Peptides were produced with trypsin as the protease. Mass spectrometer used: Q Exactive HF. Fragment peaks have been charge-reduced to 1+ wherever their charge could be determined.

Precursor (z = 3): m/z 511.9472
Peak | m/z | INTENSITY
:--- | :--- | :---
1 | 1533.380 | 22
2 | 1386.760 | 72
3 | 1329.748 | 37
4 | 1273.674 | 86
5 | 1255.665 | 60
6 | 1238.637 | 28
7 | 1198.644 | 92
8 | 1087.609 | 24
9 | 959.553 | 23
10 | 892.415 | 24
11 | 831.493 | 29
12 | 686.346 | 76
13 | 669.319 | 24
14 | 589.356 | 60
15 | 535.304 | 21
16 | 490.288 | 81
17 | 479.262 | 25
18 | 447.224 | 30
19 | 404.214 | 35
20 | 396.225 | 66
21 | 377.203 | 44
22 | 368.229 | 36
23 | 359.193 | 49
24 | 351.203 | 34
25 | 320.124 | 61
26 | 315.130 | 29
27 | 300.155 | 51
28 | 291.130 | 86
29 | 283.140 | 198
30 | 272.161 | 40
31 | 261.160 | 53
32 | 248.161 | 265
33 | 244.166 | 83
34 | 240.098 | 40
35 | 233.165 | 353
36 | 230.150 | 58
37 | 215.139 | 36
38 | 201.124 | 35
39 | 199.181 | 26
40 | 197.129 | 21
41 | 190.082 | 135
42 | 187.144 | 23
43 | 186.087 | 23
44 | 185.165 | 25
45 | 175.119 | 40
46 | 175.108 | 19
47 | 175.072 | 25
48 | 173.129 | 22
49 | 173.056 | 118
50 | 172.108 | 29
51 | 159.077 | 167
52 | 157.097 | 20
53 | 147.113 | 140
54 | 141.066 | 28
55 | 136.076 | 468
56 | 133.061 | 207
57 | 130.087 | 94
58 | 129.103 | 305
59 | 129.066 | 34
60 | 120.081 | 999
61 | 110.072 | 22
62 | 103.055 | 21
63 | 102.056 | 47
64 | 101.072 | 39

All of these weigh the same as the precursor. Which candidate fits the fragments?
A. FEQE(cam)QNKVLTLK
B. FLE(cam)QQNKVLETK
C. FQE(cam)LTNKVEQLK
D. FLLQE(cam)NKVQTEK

Answer: B
Compare the matched b and y ions: 2 for A, 12 for B, 3 for C and 5 for D.

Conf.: probable
Ions assigned:
* 120.081 = imm. F
* 233.165 = a2
* 129.103 = y1-H2O
* 248.161 = y2
* 147.113 = y1
* 130.087 = y1-NH3
* 1273.674 = y10
* 490.288 = y4
* 1386.760 = y11
* 1255.665 = y10-H2O
* 589.356 = y5
* 230.150 = y2-H2O
* 261.160 = b2
* 300.155 = internal-LE(cam)
* 359.193 = y3-H2O
* 102.056 = imm. E
* 377.203 = y3
* 272.161 = internal-LE(cam)-CO
* 101.072 = imm. Q
* 447.224 = b3
* 315.130 = internal-E(cam)Q
* 831.493 = y7
* 1087.609 = y9
* 959.553 = y8
* 535.304 = y9-H2O²⁺